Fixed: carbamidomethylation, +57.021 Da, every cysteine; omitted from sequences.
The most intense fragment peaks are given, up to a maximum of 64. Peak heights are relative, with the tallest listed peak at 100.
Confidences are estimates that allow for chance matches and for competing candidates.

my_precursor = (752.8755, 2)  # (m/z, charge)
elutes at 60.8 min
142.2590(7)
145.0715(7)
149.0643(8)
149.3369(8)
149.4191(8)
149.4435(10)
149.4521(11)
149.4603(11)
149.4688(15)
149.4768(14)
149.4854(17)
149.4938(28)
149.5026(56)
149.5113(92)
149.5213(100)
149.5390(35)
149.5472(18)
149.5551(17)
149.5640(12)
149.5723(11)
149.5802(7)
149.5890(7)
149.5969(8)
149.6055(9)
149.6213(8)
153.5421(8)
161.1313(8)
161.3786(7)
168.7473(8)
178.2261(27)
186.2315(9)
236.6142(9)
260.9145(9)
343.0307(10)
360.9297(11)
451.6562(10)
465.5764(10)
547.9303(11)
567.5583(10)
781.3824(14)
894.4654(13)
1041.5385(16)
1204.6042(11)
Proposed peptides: {"ATQYFINIYSER": 0.90}
Elemental formula: C69H101N17O21
Monoisotopic mass: 1503.7358 Da
Explained intensity: 7%
Cleavages seen: 4 of 11
Order not fixed by the main ion series: A1-Q3, N7-R12
Fragment annotation: 781.3824 -> y6; 894.4654 -> y7; 1041.5385 -> y8; 1204.6042 -> y9

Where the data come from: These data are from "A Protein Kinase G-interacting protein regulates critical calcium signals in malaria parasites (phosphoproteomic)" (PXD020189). Sample from Plasmodium berghei ANKA. The study examines how the cGMP-dependent protein kinase PKG controls calcium signals in malaria parasites through its partner protein ICM1. Phosphoproteomic analysis in Plasmodium berghei gametocytes maps a densely phosphorylated ICM1 region whose phosphorylation depends on PKG activity. Proteins were cut into peptides with trypsin. The mass spectrometer used for acquisition was Orbitrap Fusion Lumos.